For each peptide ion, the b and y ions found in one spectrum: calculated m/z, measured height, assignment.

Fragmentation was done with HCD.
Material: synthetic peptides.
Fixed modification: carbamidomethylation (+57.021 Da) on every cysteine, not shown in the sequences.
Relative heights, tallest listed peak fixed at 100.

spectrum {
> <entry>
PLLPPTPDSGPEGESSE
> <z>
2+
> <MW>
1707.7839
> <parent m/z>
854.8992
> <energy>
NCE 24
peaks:
mz=148.060; int=8; assignment=y1+
mz=211.144; int=51; assignment=b2+
mz=235.092; int=19; assignment=y2+
mz=322.124; int=17; assignment=y3+
mz=324.228; int=63; assignment=b3+
mz=421.281; int=3; assignment=b4+
mz=451.167; int=1; assignment=y4+
mz=508.189; int=4; assignment=y5+
mz=619.381; int=44; assignment=b6+
mz=734.284; int=4; assignment=y7+
mz=791.305; int=6; assignment=y8+
mz=831.461; int=4; assignment=b8+
mz=918.493; int=8; assignment=b9+
mz=975.515; int=9; assignment=b10+
mz=1090.417; int=41; assignment=y11+
mz=1191.465; int=1; assignment=y12+
mz=1201.610; int=18; assignment=b12+
mz=1258.631; int=6; assignment=b13+
mz=1288.518; int=1; assignment=y13+
mz=1385.570; int=100; assignment=y14+
mz=1387.674; int=31; assignment=b14+
mz=1474.706; int=15; assignment=b15+
mz=1561.738; int=1; assignment=b16+
}

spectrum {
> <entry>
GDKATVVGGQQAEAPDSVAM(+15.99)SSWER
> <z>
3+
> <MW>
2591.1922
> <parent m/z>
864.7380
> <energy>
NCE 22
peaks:
mz=175.119; int=5; assignment=y1+
mz=301.151; int=2; assignment=b3+
mz=304.162; int=5; assignment=y2+
mz=372.188; int=4; assignment=b4+
mz=406.174; int=1; assignment=y6++
mz=441.692; int=3; assignment=y7++
mz=457.241; int=2; assignment=b10++
mz=473.235; int=7; assignment=b5+
mz=490.241; int=7; assignment=y3+
mz=521.270; int=3; assignment=b11++
mz=534.743; int=2; assignment=y9++
mz=556.788; int=7; assignment=b12++
mz=572.304; int=17; assignment=b6+
mz=577.273; int=8; assignment=y4+
mz=621.310; int=15; assignment=b13++
mz=640.782; int=100; assignment=y11++
mz=656.828; int=28; assignment=b14++
mz=664.305; int=14; assignment=y5+
mz=671.372; int=28; assignment=b7+
mz=676.301; int=31; assignment=y12++
mz=705.355; int=3; assignment=b15++
mz=728.394; int=4; assignment=b8+
mz=740.822; int=3; assignment=y13++
mz=762.868; int=4; assignment=b16++
mz=776.341; int=3; assignment=y14++
mz=785.415; int=2; assignment=b9+
mz=806.384; int=6; assignment=b17++
mz=811.340; int=16; assignment=y6+
mz=840.370; int=4; assignment=y15++
mz=855.918; int=11; assignment=b18++
mz=882.377; int=49; assignment=y7+
mz=891.437; int=4; assignment=b19++
mz=913.474; int=6; assignment=b10+
mz=961.421; int=7; assignment=y18++
mz=964.955; int=3; assignment=b20++
mz=981.446; int=6; assignment=y8+
mz=1010.955; int=6; assignment=y19++
mz=1041.532; int=6; assignment=b11+
mz=1068.478; int=8; assignment=y9+
mz=1112.569; int=5; assignment=b12+
mz=1183.505; int=5; assignment=y10+
mz=1210.579; int=3; assignment=y23++
mz=1241.612; int=14; assignment=b13+
mz=1280.558; int=67; assignment=y11+
mz=1312.649; int=32; assignment=b14+
mz=1351.595; int=12; assignment=y12+
mz=1480.637; int=5; assignment=y13+
mz=1551.674; int=2; assignment=y14+
}

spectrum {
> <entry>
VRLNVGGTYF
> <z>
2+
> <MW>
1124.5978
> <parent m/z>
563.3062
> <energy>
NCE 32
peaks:
mz=166.086; int=69; assignment=y1+
mz=256.177; int=4; assignment=b2+
mz=291.690; int=1; assignment=b5++
mz=320.200; int=3; assignment=b6++
mz=329.150; int=36; assignment=y2+
mz=348.711; int=2; assignment=b7++
mz=369.261; int=2; assignment=b3+
mz=399.235; int=5; assignment=b8++
mz=430.197; int=1; assignment=y3+
mz=480.767; int=1; assignment=b9++
mz=483.304; int=13; assignment=b4+
mz=582.372; int=21; assignment=b5+
mz=639.394; int=20; assignment=b6+
mz=696.415; int=30; assignment=b7+
mz=797.463; int=100; assignment=b8+
mz=960.526; int=43; assignment=b9+
mz=1026.537; int=1; assignment=y9+
}

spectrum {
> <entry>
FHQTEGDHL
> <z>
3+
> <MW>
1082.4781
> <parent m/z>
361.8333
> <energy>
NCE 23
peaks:
mz=132.102; int=9; assignment=y1+
mz=257.624; int=7; assignment=b4++
mz=269.161; int=25; assignment=y2+
mz=285.135; int=53; assignment=b2+
mz=322.145; int=9; assignment=b5++
mz=384.188; int=14; assignment=y3+
mz=413.193; int=23; assignment=b3+
mz=441.209; int=100; assignment=y4+
mz=514.241; int=25; assignment=b4+
mz=570.252; int=12; assignment=y5+
}

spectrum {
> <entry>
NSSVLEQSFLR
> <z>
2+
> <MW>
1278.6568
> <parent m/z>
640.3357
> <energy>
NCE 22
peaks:
mz=175.119; int=10; assignment=y1+
mz=202.082; int=40; assignment=b2+
mz=288.203; int=7; assignment=y2+
mz=289.114; int=9; assignment=b3+
mz=388.183; int=19; assignment=b4+
mz=435.271; int=9; assignment=y3+
mz=446.748; int=3; assignment=y7++
mz=496.282; int=3; assignment=y8++
mz=501.267; int=13; assignment=b5+
mz=522.303; int=18; assignment=y4+
mz=539.798; int=9; assignment=y9++
mz=583.314; int=7; assignment=y10++
mz=630.309; int=5; assignment=b6+
mz=650.362; int=27; assignment=y5+
mz=758.368; int=4; assignment=b7+
mz=779.405; int=57; assignment=y6+
mz=845.400; int=4; assignment=b8+
mz=892.489; int=100; assignment=y7+
mz=991.557; int=30; assignment=y8+
mz=1078.589; int=36; assignment=y9+
mz=1105.552; int=3; assignment=b10+
mz=1165.621; int=1; assignment=y10+
}

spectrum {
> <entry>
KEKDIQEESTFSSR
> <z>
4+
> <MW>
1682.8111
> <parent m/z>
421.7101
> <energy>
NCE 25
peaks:
mz=175.095; int=4; assignment=y3++
mz=175.119; int=7; assignment=y1+
mz=248.629; int=13; assignment=y4++
mz=262.151; int=13; assignment=y2+
mz=349.183; int=100; assignment=y3+
mz=371.708; int=1; assignment=b6++
mz=436.230; int=4; assignment=b7++
mz=496.251; int=41; assignment=y4+
mz=500.751; int=11; assignment=b8++
mz=519.246; int=2; assignment=y13+++
mz=544.267; int=13; assignment=b9++
mz=594.791; int=14; assignment=b10++
mz=597.299; int=2; assignment=y5+
mz=614.351; int=2; assignment=b5+
mz=742.409; int=2; assignment=b6+
mz=871.452; int=2; assignment=b7+
mz=1000.495; int=2; assignment=b8+
}

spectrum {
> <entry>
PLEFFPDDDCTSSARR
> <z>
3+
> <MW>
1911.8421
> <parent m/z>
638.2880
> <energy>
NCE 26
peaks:
mz=175.119; int=1; assignment=y1+
mz=211.144; int=25; assignment=b2+
mz=340.187; int=21; assignment=b3+
mz=419.203; int=7; assignment=y7++
mz=476.717; int=9; assignment=y8++
mz=487.255; int=10; assignment=b4+
mz=534.230; int=11; assignment=y9++
mz=591.744; int=2; assignment=y10++
mz=634.324; int=7; assignment=b5+
mz=640.270; int=59; assignment=y11++
mz=713.804; int=34; assignment=y12++
mz=787.339; int=54; assignment=y13++
mz=837.400; int=2; assignment=y7+
mz=851.860; int=100; assignment=y14++
mz=908.402; int=35; assignment=y15++
mz=952.427; int=1; assignment=y8+
mz=1076.457; int=1; assignment=b9+
}

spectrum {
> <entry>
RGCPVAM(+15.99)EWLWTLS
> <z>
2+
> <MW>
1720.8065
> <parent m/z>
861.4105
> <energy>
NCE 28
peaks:
mz=214.130; int=2; assignment=b2+
mz=219.134; int=14; assignment=y2+
mz=320.182; int=9; assignment=y3+
mz=374.160; int=10; assignment=b3+
mz=394.681; int=4; assignment=b7++
mz=459.202; int=15; assignment=b8++
mz=506.261; int=11; assignment=y4+
mz=552.242; int=48; assignment=b9++
mz=570.282; int=24; assignment=b5+
mz=608.784; int=44; assignment=b10++
mz=641.319; int=15; assignment=b6+
mz=701.823; int=34; assignment=b11++
mz=752.347; int=24; assignment=b12++
mz=788.354; int=15; assignment=b7+
mz=917.397; int=47; assignment=b8+
mz=1103.476; int=58; assignment=b9+
mz=1152.539; int=18; assignment=y9+
mz=1216.560; int=100; assignment=b10+
mz=1402.640; int=28; assignment=b11+
mz=1503.687; int=7; assignment=b12+
}